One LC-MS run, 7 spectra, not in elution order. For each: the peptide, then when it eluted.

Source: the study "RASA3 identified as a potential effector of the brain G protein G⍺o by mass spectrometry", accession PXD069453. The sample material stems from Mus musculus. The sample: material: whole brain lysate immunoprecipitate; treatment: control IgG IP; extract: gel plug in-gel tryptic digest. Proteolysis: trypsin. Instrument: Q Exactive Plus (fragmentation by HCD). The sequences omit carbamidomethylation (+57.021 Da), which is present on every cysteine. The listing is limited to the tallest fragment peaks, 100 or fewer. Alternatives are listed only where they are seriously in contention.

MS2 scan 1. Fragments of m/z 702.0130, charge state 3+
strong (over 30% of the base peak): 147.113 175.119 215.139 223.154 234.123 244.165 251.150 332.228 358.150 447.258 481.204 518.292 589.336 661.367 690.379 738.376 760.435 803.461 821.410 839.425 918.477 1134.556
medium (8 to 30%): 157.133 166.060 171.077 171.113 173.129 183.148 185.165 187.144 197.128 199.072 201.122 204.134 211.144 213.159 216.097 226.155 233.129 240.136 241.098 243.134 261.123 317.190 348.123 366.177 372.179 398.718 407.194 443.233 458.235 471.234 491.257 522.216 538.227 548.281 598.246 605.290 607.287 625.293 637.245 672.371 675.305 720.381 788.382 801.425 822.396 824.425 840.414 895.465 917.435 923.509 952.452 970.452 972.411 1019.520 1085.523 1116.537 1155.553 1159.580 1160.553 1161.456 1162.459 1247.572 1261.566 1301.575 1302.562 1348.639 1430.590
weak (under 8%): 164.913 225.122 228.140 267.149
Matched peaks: y1 147.113, LT-CO internal 187.144, LT-H2O internal 197.128, LT internal 215.139, a2 223.154, b2 251.150, y3 332.228, TMD internal 348.123, y4 447.258, y5 518.292, y6 589.336, b6-H2O 607.287, b6 625.293, y7-H2O 672.371, y7 690.379, b7 738.376, y8 803.461, b8-H2O 821.410, b8 839.425, y9 918.477, b9-H2O 952.452, b9 970.452, y11-H2O 1116.537, y11 1134.556, b12 1301.575, y13-H2O 1348.639
Proposed sequence: LHTTGDLTMDTDLTAAN[Deamidated]GKK
Certainty: probable
Retention time: 76.8 min

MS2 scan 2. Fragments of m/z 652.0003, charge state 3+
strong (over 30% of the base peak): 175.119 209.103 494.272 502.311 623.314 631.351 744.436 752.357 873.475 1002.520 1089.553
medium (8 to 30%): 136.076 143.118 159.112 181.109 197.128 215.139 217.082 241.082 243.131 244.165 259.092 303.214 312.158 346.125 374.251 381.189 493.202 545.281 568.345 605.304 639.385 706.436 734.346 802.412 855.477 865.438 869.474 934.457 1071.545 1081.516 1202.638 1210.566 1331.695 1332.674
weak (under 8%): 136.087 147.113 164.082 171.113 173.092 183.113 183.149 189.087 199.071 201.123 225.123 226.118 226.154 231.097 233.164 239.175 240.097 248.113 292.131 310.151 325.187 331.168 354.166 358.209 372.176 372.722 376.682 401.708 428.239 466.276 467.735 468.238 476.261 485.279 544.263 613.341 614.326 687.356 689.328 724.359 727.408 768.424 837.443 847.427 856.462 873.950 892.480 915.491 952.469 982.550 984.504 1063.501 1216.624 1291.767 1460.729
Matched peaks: AT internal 173.092, y1 175.119, a2 181.109, LS-H2O internal 183.113, SE-CO internal 189.087, SE-H2O internal 199.071, LS internal 201.123, b2 209.103, SE internal 217.082, EE-CO internal 231.097, EE-H2O internal 241.082, EE internal 259.092, y2 303.214, b3 310.151, b6 2+ 312.158, SEQ[Deamidated] internal 346.125, LEE-H2O internal 354.166, LEE internal 372.176, y6 2+ 372.722, y3 374.251, b7 2+ 376.682, b4 381.189, y7-H2O 2+ 428.239, a5 466.276, b9-H2O 2+ 467.735, b5-H2O 476.261, y4-NH3 485.279, b5 494.272, y4 502.311, y9 2+ 545.281, b6-H2O 605.304, y5-H2O 613.341, y5-NH3 614.326, b6 623.314, y5 631.351, a7 724.359, y6-NH3 727.408, b7-H2O 734.346, y6 744.436, b7 752.357, a8 837.443, b8-H2O 847.427, b8 865.438, y7 873.475, b9-H2O 934.457, b9 952.469, y8-H2O 984.504, y8 1002.520, b10-H2O 1063.501, y9-H2O 1071.545, b10 1081.516, y9 1089.553, y10 1202.638, b11 1210.566, y12 1460.729
Proposed sequence: HATALEELSEQ[Deamidated]LEQAKR
Certainty: secure
Retention time: 124.2 min

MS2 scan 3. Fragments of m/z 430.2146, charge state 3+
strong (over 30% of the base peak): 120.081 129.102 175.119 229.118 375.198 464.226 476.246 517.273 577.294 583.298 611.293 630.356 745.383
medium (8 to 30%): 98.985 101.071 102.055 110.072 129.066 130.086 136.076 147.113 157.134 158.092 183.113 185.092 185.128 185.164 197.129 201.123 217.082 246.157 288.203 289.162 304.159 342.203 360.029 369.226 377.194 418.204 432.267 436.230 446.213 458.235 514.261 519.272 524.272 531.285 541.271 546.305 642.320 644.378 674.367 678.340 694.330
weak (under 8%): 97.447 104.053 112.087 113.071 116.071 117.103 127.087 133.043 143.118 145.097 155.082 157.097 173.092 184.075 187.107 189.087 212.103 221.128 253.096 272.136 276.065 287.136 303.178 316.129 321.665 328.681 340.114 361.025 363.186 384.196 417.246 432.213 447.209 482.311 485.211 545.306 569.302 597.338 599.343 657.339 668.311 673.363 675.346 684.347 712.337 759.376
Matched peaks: immonium E 102.055, immonium R-NH3 112.087, immonium F 120.081, immonium Y 136.076, y1-NH3 158.092, y1 175.119, y2-NH3 287.136, y2 304.159, y3 375.198, b3 377.194, a4 436.230, b4-H2O 446.213, y4-H2O 458.235, b4 464.226, y4 476.246, y5 577.294, a5 583.298, b5 611.293, y6 678.340, a6 684.347, b6-H2O 694.330, b6 712.337
Proposed sequence: RGYSFTTTAER
Certainty: secure
Retention time: 49.5 min

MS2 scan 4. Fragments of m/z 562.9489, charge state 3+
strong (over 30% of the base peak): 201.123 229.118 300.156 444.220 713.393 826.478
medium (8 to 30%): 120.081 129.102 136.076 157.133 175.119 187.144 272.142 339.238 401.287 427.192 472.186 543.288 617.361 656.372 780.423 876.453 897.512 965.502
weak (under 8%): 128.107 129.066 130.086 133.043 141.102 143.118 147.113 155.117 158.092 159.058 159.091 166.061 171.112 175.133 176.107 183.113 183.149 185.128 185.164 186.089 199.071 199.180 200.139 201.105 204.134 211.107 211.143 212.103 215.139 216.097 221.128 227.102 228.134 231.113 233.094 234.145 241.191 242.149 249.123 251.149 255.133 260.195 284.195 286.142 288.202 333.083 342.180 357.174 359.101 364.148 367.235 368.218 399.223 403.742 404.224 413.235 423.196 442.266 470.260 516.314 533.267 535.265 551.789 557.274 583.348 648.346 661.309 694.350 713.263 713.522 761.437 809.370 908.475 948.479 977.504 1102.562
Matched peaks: immonium C(cam) 133.043, immonium Y 136.076, y1-NH3 158.092, y1 175.119, a2 272.142, y2 288.202, y3 401.287, b4 472.186, y4 516.314, y9 2+ 551.789, precursor-NH3 3+ 557.274, y5 617.361, y12 2+ 694.350, y6 780.423, y7 908.475, y8-NH3 948.479, y8 965.502, y9 1102.562
Proposed sequence: [Delta:H(2)C(2)]-ICGDIHGQYTDLLR
Certainty: probable
Retention time: 110.4 min

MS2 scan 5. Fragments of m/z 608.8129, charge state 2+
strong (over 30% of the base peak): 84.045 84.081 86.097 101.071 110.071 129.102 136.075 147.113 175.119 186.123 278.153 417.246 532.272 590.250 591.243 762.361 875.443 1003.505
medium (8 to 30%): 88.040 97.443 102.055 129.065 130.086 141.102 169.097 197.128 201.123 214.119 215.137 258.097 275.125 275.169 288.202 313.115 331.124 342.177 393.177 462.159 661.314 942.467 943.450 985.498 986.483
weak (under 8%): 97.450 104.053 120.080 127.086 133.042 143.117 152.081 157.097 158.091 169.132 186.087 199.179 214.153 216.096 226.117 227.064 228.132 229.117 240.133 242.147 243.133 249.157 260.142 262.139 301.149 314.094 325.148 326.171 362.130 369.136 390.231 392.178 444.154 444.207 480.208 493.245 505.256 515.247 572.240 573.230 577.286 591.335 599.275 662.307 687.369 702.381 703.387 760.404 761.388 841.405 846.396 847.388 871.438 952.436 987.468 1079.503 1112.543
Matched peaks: immonium E-H2O 84.045, immonium L/I 86.097, immonium Q 101.071, immonium E 102.055, y1-NH3 158.091, y1 175.119, a2 186.123, b2 214.119, y2 288.202, b3-NH3 325.148, b3 342.177, y3 417.246, y8-H2O 2+ 493.245, y4-NH3 515.247, y4 532.272, y5 661.314, y6 762.361, y7 875.443, y8-H2O 985.498, y8-NH3 986.483, y8 1003.505
Proposed sequence: NVQLTEN[Deamidated]EIR
Certainty: secure
Retention time: 63.3 min

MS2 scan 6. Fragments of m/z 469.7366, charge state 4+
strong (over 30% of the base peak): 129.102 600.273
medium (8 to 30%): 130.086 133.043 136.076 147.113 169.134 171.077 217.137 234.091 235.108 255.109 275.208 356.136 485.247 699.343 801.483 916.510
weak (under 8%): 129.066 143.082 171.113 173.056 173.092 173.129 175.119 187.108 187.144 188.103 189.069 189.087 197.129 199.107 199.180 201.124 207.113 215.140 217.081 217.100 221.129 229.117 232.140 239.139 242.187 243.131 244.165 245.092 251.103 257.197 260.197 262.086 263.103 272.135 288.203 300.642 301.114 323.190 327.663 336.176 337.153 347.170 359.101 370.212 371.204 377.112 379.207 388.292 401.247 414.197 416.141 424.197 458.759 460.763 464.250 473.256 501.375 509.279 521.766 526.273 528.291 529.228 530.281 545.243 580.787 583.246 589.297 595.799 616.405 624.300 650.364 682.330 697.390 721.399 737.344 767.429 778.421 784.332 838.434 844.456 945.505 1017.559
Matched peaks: y1-H2O 129.102, y1-NH3 130.086, immonium C(cam) 133.043, y1 147.113, N[Deamidated]G internal 173.056, TN[Deamidated]-CO internal 189.087, DL-CO internal 201.124, TN[Deamidated] internal 217.081, DL internal 229.117, CT-CO internal 234.091, IK internal 242.187, b2-NH3 255.109, y2-H2O 257.197, CT internal 262.086, b2 272.135, y2 275.208, b5 2+ 300.642, N[Deamidated]GQ internal 301.114, CTN[Deamidated]-H2O internal 359.101, b3 371.204, CTN[Deamidated] internal 377.112, y3 388.292, y7 2+ 401.247, GQDL internal 414.197, N[Deamidated]GQD internal 416.141, y8 2+ 458.759, b4 485.247, y4 501.375, y9 2+ 509.279, b9-H2O 2+ 529.228, y10-NH3 2+ 580.787, b5-NH3 583.246, y10 2+ 589.297, b5 600.273, y5 616.405, b6 699.343, y7 801.483, y8 916.510, y9 1017.559
Proposed sequence: DRVNDVCTN[Deamidated]GQDLIKK
Certainty: secure
Retention time: 66.6 min

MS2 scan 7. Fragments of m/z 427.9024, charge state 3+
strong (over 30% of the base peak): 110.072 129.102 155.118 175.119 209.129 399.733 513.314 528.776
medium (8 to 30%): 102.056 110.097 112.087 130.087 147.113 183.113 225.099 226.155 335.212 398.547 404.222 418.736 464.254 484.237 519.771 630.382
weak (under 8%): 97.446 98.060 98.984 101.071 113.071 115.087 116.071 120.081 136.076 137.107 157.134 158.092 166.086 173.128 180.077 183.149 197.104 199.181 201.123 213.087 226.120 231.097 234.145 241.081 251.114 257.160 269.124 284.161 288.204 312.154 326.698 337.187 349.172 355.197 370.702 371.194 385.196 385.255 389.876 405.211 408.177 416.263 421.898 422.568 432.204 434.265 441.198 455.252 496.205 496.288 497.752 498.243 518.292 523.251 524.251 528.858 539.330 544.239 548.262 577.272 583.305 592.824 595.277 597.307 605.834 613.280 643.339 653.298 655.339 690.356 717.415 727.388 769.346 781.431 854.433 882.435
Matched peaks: b1 98.060, immonium Q 101.071, immonium E 102.056, immonium R-NH3 112.087, y1-NH3 158.092, y1 175.119, b2-NH3 209.129, PQ internal 226.120, b2 226.155, y4 2+ 257.160, y2 288.204, y5-NH3 2+ 326.698, y5 2+ 335.212, b3-H2O 337.187, b3 355.197, b6 2+ 385.196, y6 2+ 399.733, y3 416.263, precursor-H2O 3+ 421.898, y7-H2O 2+ 455.252, y7 2+ 464.254, b4 484.237, y4-NH3 496.288, b8 2+ 497.752, y4 513.314, y8-H2O 2+ 519.771, y8 2+ 528.776, EEER internal 544.239, y9 2+ 592.824, b5-H2O 595.277, b5 613.280, y6-NH3 781.431
Proposed sequence: [Delta:H(2)C(2)]-AKEEERPQIR
Certainty: probable
Retention time: 29.0 min